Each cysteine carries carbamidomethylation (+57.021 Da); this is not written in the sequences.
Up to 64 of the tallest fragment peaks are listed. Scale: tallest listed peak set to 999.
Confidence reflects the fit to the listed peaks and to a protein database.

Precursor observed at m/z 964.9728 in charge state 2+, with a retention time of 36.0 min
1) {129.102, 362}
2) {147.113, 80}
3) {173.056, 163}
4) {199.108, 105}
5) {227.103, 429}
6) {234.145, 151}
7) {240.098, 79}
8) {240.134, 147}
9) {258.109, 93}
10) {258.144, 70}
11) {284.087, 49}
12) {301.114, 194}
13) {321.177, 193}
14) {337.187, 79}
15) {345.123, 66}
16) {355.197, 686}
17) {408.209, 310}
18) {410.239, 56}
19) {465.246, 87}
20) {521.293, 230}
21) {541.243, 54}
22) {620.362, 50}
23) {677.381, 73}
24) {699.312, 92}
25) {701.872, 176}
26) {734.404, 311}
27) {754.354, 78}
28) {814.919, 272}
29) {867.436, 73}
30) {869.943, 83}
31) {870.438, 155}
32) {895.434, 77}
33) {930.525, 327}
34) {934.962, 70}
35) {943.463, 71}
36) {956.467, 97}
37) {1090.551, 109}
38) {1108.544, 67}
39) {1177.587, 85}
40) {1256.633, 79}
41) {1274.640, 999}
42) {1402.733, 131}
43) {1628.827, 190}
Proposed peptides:
- [+43.0058]-EQPEKPSCPVGGVLSSSK [near certain, 99%]
Calculated mass: 1927.9309 Da | Precursor error: +0.1 ppm | Matched intensity: 91% | Protein match: G protein-regulated inducer of neurite outgrowth 3 (GPRIN3, Q6ZVF9) | Position in protein: 165-182 | Protein's organism: Homo sapiens | Neutral mass: 1927.931 Da
Matched peaks: y13 (1274.640), internal PEK (355.197), internal PE (227.103), y1-H2O (129.102), y10 (930.525), y8 (734.404), y4 (408.209), y16++ (814.919), y5 (521.293), b2 (301.114), y3 (321.177), y16 (1628.827), y14++ (701.872), b1 (173.056), y17-NH3++ (870.438), y2 (234.145), internal EK-H2O (240.134), y14 (1402.733), y11 (1090.551), internal PE-CO (199.108), precursor-NH3++ (956.467), internal PEKPSC (699.312), y12 (1177.587), y17-H2O++ (869.943), y1 (147.113), y13-H2O (1256.633), internal PEK-H2O (337.187), y7 (677.381), internal EK (258.144), internal PSC (345.123), internal PVGGV (410.239), internal PSCPV (541.243), y6 (620.362), b2-NH3 (284.087)

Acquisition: The sample was taken from Homo sapiens. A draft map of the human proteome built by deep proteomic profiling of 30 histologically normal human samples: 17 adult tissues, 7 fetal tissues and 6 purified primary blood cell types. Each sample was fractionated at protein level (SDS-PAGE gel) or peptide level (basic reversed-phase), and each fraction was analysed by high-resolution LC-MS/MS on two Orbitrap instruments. Recorded for this sample: clinical group: histologically normal; time: adult; material: CD4+ T cells; extract: basic reversed-phase peptide fractionation; method: basic reversed-phase fractionation, LTQ Orbitrap Elite; fraction: 16. enzyme=trypsin. For these spectra the fragmentation method was HCD.